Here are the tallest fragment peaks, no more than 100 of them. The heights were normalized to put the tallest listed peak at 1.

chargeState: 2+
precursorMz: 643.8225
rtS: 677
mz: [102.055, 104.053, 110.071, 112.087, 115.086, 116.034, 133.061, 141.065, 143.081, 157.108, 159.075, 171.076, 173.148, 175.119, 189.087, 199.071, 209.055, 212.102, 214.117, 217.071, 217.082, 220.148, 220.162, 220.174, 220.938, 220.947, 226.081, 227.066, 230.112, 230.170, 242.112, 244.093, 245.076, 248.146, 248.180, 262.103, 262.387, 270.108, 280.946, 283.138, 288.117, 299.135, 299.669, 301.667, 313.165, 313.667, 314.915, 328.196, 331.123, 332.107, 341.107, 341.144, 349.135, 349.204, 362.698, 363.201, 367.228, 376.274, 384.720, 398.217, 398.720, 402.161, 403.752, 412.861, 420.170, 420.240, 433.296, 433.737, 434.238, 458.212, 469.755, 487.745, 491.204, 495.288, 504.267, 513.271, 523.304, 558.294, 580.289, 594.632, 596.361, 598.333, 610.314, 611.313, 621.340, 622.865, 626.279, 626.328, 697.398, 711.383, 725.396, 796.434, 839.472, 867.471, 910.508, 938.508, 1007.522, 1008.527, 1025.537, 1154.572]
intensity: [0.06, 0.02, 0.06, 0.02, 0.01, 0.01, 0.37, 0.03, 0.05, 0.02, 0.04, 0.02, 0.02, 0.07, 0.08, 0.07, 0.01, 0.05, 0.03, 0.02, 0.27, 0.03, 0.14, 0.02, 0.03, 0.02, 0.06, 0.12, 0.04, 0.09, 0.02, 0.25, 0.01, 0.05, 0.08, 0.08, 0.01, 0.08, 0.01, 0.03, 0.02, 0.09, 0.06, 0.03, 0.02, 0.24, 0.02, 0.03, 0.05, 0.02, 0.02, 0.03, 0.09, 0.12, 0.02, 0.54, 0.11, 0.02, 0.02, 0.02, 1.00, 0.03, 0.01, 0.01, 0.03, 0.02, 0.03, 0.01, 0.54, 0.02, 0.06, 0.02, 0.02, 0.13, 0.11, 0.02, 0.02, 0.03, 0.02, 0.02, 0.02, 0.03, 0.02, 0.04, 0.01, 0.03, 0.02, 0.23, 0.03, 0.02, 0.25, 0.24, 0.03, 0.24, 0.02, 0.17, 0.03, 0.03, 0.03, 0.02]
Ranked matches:
1) [TMT6plex]-HQMVAAASEN 99%
Modifications: a TMT 6/10/11-plex tag on the N-terminus
Formula: C50[13C]4H88N15[15N]O18S
Calculated mass: 1285.6288 Da
Precursor error: +1.3 ppm
Intensity explained: 69%
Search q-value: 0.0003
Observed mass: 1285.630 Da
Residues whose order the peaks leave open: none
Assignments:
102.06  E immonium
104.05  M immonium
110.07  H immonium
115.09  internal AA-CO
116.03  y1-NH3
133.06  y1
141.07  internal AS-H2O
143.08  internal AA
159.08  internal AS
189.09  internal SE-CO
199.07  internal SE-H2O
212.10  internal AAS-H2O
214.12  internal AAA
217.08  internal SE
230.11  internal AAS
230.17  tag ion
244.09  y2-H2O
245.08  y2-NH3
262.10  y2
270.11  internal ASE-H2O
288.12  internal ASE
331.12  y3-H2O
332.11  y3-NH3
349.14  y3
367.23  b1
398.72  b5^2
402.16  y4-H2O
420.17  y4
434.24  b6^2
469.76  b7^2
491.20  y5
495.29  b2
504.27  b8-H2O^2
513.27  b8^2
598.33  a3
626.33  b3
697.40  a4
725.40  b4
796.43  b5
839.47  a6
867.47  b6
910.51  a7
938.51  b7
1007.52  b8-H2O
1008.53  b8-H2O isotope
1025.54  b8
1154.57  b9

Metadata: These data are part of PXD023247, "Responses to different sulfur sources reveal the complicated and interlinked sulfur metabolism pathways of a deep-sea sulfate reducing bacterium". The sample was obtained from Oceanidesulfovibrio marinus. The proteins were cleaved with trypsin. The peptide ions were fragmented by HCD; the mass spectrometer was Q Exactive Plus.